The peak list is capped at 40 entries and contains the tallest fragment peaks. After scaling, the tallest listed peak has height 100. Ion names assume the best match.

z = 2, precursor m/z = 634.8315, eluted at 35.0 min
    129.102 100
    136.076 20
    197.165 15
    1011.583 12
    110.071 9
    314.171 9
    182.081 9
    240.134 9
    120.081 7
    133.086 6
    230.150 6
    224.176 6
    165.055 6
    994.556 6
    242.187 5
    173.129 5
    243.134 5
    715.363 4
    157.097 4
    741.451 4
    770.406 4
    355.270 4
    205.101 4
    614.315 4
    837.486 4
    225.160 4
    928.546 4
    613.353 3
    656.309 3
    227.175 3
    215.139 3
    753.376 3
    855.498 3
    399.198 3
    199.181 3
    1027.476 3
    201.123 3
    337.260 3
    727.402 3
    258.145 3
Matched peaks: immonium Y (136.076), y1 (182.081), b2-H2O (224.176), b2-NH3 (225.160), b2 (242.187), b3-H2O (337.260), b3 (355.270), b5 (613.353), y5 (656.309), b6 (741.451), b7-H2O (837.486), b7 (855.498), y8 (1027.476)
Possible identities:
1) KLLEEKNTMY, probability 0.99
Mods: none; Chemical formula: C56H93N13O18S; Explained intensity: 23%; Backbone bonds with an ion: 6 of 9; Protein: Protein Hook homolog 3 (HOOK3, Q86VS8); Location: 338-347; Organism: Homo sapiens; Order not shown by the fragments: K1-L2, T8-M9

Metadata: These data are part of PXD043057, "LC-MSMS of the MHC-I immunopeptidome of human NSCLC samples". Sampled organism(s): Homo sapiens. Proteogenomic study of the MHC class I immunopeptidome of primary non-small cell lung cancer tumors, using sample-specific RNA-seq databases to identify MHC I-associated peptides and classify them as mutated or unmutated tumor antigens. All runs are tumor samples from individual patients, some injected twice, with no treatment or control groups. Experimental condition: material: lung tumor tissue; clinical group: non-small cell lung carcinoma; extract: MHC class I immunoprecipitation (W6/32), eluted peptides. The peptides under study were measured in the absence of a protease digestion step. Spectra from orbitrap.